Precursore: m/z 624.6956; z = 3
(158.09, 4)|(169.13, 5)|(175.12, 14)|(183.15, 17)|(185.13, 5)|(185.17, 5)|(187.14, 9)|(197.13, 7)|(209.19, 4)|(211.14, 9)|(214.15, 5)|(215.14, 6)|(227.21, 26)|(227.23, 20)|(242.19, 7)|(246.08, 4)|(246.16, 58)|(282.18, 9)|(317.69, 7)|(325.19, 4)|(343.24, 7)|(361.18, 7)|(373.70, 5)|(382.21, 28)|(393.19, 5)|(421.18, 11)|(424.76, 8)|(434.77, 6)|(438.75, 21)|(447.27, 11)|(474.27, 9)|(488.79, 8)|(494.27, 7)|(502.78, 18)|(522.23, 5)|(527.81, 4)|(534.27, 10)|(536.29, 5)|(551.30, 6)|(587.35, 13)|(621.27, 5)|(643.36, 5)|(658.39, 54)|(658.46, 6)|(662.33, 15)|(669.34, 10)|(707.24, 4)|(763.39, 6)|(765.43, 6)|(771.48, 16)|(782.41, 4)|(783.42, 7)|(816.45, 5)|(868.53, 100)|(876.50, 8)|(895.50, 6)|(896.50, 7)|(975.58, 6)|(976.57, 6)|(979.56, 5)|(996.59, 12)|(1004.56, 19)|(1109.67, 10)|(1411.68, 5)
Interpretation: KLTPGHELQPLALIDAR (prob. 99%)
Mods: none; Formula: C84H142N24O24; Share of listed intensity explained: 75%; Bond coverage: 13 of 16; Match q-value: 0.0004; Protein match: Gap junction alpha-1 protein (gja1, O57474); Protein positions: 345-361; Protein's organism: Danio rerio
Peak annotations:
  175.12 y1
  246.16 y2
  361.18 y3
  474.27 y4
  587.35 y5
  658.39 y6
  771.48 y7
  868.53 y8
  434.77 y8 2+
  996.59 y9
  1109.67 y10
  765.43 y14 2+
  242.19 b2
  343.24 b3
  317.69 b6 2+
  382.21 b7 2+
  876.50 b8
  438.75 b8 2+
  1004.56 b9
  502.78 b9 2+
  551.30 b10 2+
  643.36 b12 2+
  158.09 y1-NH3
  979.56 y9-NH3
  373.70 b7-NH3 2+
  494.27 b9-NH3 2+
  183.15 int PL-CO
  185.13 int LA
  187.14 int LT-CO
  197.13 int LT-H2O
  211.14 int PL
  215.14 int LT
  282.18 int PLA
  393.19 int TPGH
  421.18 int PGHE
  534.27 int PGHEL
  662.33 int PGHELQ

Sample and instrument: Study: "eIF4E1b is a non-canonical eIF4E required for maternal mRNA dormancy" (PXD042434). Species: Danio rerio. For digestion, trypsin was used. Fragmentation type: HCD.